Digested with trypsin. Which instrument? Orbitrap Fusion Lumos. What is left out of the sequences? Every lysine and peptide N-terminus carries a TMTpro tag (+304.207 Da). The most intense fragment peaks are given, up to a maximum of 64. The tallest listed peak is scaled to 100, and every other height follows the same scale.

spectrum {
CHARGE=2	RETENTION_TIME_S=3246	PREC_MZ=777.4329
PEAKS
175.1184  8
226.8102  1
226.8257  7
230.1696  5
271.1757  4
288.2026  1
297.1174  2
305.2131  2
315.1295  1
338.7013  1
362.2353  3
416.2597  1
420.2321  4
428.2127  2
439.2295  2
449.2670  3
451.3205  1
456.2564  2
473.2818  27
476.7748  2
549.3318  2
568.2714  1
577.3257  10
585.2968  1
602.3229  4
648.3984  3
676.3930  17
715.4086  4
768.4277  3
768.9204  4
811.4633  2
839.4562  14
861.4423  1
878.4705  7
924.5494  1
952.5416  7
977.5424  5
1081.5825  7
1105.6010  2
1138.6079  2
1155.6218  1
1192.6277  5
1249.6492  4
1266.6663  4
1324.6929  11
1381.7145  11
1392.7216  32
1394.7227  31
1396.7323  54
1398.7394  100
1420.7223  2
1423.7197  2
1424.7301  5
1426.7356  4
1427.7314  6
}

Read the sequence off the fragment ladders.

Precursor (2+) at m/z 777.4329: neutral mass 1552.851 Da.

Series: y; read from: C-terminus; start: water plus a proton (19.018):
y1 175.1184: +156.1006 = R
y2 288.2026: +113.0842 = L/I
y3 416.2597: +128.0571 = Q
y4 473.2818: +57.0221 = G
y5 602.3229: +129.0411 = E
y6 715.4086: +113.0857 = L/I
y7 878.4705: +163.0619 = Y
y8 977.5424: +99.0719 = V
y9 1105.6010: +128.0586 = Q
y10 1192.6277: +87.0267 = S
Step from the last y ion to MH+: 361.23 = G with the terminal +304.21

b ions: N-terminus first, starting mass one proton (1.007):
b1 362.2353: +361.2280 = G with the terminal +304.21
b2 449.2670: +87.0317 = S
b3 577.3257: +128.0587 = Q
b4 676.3930: +99.0673 = V
b5 839.4562: +163.0632 = Y
b6 952.5416: +113.0854 = L/I
b7 1081.5825: +129.0409 = E
b8 1138.6079: +57.0254 = G
b9 1266.6663: +128.0584 = Q
The last b ion falls 269.18 short of MH+ minus water, which corresponds to a gap that may be L/I + R (this step gives no order)

The sequence assigned to this spectrum is GSQVYIEGQLR, and its computed mass is 1552.853 Da. The mass differences alone cannot distinguish L from I.

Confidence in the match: 99%
Peak assignments: 175.1184: y1 +R | 288.2026: y2 +L | 416.2597: y3 +Q | 473.2818: y4 +G | 602.3229: y5 +E | 715.4086: y6 +I | 878.4705: y7 +Y | 977.5424: y8 +V | 1105.6010: y9 +Q | 1192.6277: y10 +S | 362.2353: b1 +G | 449.2670: b2 +S | 577.3257: b3 +Q | 676.3930: b4 +V | 839.4562: b5 +Y | 952.5416: b6 +I | 1081.5825: b7 +E | 1138.6079: b8 +G | 1266.6663: b9 +Q | 271.1757: y2-NH3 | 456.2564: y4-NH3 | 585.2968: y5-NH3 | 861.4423: y7-NH3 | 549.3318: a3 | 648.3984: a4 | 811.4633: a5 | 924.5494: a6 | 768.4277: precursor-H2O++ | 768.9204: precursor-NH3++ | 297.1174: int EGQ-H2O | 315.1295: int EGQ | 428.2127: int IEGQ | 305.2131: tag ion